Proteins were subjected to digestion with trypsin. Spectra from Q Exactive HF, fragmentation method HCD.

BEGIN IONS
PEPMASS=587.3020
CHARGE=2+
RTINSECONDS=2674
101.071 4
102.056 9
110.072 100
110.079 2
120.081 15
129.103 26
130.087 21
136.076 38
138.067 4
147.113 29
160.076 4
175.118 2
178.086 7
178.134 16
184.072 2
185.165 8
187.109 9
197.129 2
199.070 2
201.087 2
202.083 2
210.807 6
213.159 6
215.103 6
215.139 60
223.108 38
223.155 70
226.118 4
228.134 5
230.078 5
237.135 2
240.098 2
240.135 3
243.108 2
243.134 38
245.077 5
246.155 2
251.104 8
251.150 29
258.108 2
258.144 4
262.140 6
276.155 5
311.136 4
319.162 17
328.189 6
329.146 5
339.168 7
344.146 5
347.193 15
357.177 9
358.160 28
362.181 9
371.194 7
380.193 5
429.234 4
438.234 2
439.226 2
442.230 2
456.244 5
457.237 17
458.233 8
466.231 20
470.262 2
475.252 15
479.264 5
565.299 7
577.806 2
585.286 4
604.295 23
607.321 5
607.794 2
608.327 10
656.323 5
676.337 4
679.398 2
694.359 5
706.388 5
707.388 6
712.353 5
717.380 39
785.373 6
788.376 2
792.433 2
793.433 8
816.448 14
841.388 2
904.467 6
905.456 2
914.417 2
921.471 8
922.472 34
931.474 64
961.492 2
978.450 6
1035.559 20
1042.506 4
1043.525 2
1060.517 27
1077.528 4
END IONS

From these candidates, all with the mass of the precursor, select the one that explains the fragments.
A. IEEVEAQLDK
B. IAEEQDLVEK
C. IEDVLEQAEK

Pick C, IEDVLEQAEK. Matched b and y ion counts: 5 for A, 3 for B and 11 for C.

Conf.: 99%
Interpreted peaks: 147.113 [y1], 276.155 [y2], 347.193 [y3], 475.252 [y4], 604.295 [y5], 717.380 [y6], 816.448 [y7], 931.474 [y8], 1060.517 [y9], 243.134 [b2], 358.160 [b3], 129.103 [y1-H2O], 130.087 [y1-NH3], 258.144 [y2-H2O], 1042.506 [y9-H2O], 215.139 [a2], 311.136 [EQA-H2O internal], 328.189 [DVL internal], 329.146 [EQA internal], 344.146 [EDV internal], 371.194 [LEQ internal], 442.230 [LEQA internal], 470.262 [VLEQ internal], 101.071 [Imm-Q], 102.056 [Imm-E]
Probable co-eluting peptide: HIEVQVFGDK, charge 2, m/z 586.31; its peaks: 251.150 [b2], 262.140 [y2], 319.162 [y3], 380.193 [b3], 466.231 [y4], 479.264 [b4], 565.299 [y5], 607.321 [b5], 706.388 [b6], 921.471 [y8]